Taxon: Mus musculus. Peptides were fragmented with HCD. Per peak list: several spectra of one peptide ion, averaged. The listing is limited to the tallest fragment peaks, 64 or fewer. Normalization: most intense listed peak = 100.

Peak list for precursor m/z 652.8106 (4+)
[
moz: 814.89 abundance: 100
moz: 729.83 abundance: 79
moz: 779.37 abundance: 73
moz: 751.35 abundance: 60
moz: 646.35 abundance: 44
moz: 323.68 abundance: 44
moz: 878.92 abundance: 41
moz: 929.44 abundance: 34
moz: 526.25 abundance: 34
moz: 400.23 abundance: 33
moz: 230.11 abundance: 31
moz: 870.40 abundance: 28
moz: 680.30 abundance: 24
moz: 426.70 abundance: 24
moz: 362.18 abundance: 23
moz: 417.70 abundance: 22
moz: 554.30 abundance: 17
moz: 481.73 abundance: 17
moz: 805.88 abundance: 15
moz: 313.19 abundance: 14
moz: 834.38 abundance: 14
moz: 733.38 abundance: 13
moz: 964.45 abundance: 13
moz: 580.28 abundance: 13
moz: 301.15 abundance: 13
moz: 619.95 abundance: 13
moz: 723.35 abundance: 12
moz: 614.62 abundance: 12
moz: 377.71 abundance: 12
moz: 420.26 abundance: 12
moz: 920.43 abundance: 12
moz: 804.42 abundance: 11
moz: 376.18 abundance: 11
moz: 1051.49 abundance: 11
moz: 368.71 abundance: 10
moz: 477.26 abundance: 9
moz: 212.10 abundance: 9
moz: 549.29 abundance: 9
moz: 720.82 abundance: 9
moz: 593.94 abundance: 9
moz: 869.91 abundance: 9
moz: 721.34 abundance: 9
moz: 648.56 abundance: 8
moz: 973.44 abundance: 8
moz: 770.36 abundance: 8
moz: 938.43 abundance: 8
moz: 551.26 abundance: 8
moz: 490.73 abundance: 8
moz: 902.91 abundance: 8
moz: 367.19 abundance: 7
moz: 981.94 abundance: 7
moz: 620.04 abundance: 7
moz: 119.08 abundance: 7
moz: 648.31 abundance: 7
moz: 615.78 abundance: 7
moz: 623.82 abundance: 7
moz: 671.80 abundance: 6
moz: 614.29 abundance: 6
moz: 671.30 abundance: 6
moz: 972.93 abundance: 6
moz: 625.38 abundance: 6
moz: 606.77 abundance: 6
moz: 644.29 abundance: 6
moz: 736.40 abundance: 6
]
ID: (+144.10)-SVS(+79.97)PGVTQAVVEEHC(+57.02)ASPEEK(+144.10), 75%; alternatively (+144.10)-S(+79.97)VSPGVTQAVVEEHC(+57.02)ASPEEK(+144.10), 25%
Protein match: Microtubule-associated protein 1B (Map1b, P14873) | Taxon: Mus musculus
Peak identities (top candidate):
m/z 814.89: y13^2
m/z 729.83: y11^2
m/z 779.37: y12^2
m/z 751.35: b6
m/z 646.35: y4
m/z 323.68: y4^2
m/z 878.92: y14^2
m/z 929.44: y15^2
m/z 400.23: b3-H3PO4
m/z 230.11: int(TQ)
m/z 870.40: y14-NH3^2
m/z 680.30: y10^2
m/z 554.30: b5-H3PO4
m/z 805.88: y13-H2O^2
m/z 834.38: b7-H2O
m/z 733.38: y5
m/z 964.45: y7
m/z 301.15: int(TQA)
m/z 723.35: a6
m/z 420.26: y2
m/z 920.43: y15-H2O^2
m/z 804.42: y6
m/z 1051.49: b9
m/z 212.10: int(TQ-H2O)
m/z 549.29: y3
m/z 720.82: y11-H2O^2
m/z 869.91: y14-H2O^2
m/z 721.34: y11-H2O^2 13C
m/z 648.56: precursor-NH3^4
m/z 973.44: b17-NH3^2
m/z 770.36: y12-H2O^2
m/z 938.43: b16^2
m/z 551.26: y8^2
m/z 902.91: b15^2
m/z 367.19: y5^2
m/z 981.94: b17^2
m/z 648.31: precursor-H2O^4
m/z 615.78: y9^2
m/z 671.80: y10-H2O^2 13C
m/z 671.30: y10-H2O^2
m/z 972.93: b17-H2O^2
m/z 606.77: y9-H2O^2